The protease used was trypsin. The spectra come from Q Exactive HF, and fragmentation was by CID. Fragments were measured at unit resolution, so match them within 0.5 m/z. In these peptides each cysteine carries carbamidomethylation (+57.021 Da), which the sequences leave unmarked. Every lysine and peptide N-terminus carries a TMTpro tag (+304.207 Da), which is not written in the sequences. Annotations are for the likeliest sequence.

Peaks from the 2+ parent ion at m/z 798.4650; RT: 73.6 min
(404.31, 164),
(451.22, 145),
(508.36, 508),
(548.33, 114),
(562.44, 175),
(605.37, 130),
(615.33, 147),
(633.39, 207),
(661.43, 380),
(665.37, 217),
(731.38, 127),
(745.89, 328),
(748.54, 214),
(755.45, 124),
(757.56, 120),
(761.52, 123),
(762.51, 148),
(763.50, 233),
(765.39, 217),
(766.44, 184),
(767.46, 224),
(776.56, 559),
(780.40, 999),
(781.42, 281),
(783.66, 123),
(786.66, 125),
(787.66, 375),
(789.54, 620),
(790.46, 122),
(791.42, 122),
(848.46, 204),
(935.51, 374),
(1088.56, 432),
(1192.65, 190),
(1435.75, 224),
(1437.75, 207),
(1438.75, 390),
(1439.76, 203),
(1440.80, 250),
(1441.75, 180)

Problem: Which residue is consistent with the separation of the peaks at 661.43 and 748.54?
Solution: Taking the difference yields 87.11, in agreement with serine (S), residue mass 87.03.

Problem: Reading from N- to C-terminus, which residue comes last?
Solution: Lysine (K)

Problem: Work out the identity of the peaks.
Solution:
ion	m/z
y1+	451.22
y2+	508.36
y5+	791.42
y6+	848.46
y7+	935.51
y10+	1192.65
b1+	404.31
b3+	562.44
b4+	661.43
b5+	748.54
b9+	1088.56
y3-H2O+	605.37
a4+	633.39
p-H2O++	789.54

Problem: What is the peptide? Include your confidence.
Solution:
* VSAVSGPADGK (confidence 0.99)